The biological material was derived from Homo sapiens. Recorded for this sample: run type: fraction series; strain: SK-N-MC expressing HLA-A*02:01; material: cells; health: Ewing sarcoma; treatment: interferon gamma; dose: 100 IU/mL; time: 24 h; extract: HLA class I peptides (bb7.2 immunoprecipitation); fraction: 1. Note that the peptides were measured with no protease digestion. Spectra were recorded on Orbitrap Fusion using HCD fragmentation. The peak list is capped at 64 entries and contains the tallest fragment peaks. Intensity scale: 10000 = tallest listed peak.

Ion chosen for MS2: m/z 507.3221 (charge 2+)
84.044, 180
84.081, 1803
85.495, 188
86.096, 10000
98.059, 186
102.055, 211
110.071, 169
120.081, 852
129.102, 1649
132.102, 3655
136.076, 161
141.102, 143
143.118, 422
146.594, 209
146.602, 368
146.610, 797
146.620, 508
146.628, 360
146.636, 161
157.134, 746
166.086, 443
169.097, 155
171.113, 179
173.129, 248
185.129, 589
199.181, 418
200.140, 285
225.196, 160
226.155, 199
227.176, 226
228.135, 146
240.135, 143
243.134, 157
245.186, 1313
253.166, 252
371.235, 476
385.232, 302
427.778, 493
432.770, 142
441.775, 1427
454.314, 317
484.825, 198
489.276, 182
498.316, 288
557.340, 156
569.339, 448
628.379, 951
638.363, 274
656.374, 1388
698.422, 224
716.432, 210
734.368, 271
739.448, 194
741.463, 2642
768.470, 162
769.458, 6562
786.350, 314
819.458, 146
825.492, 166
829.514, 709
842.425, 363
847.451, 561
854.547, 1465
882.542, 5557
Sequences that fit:
  ALLRDSLLI, near certain
Modified residues: none | Formula: C46H84N12O13 | Error: +1.5 ppm | Explained intensity: 73% | Bonds covered: 7 of 8 | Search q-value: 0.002 | Source protein: Midasin (MDN1, Q9NU22) | Observed mass: 1012.630 Da | Residues whose order the peaks leave open: A1-L2
Ion assignments:
mz,ion
86.096,imm. L/I
132.102,y1
157.134,a2
185.129,b2
227.176,y2-H2O
245.186,y2
385.232,b7++
432.770,b8-H2O++
441.775,b8++
454.314,b4
498.316,precursor-H2O++
569.339,b5
628.379,a6
638.363,b6-H2O
656.374,b6
698.422,y6-H2O
716.432,y6
741.463,a7
769.458,b7
829.514,y7
854.547,a8
882.542,b8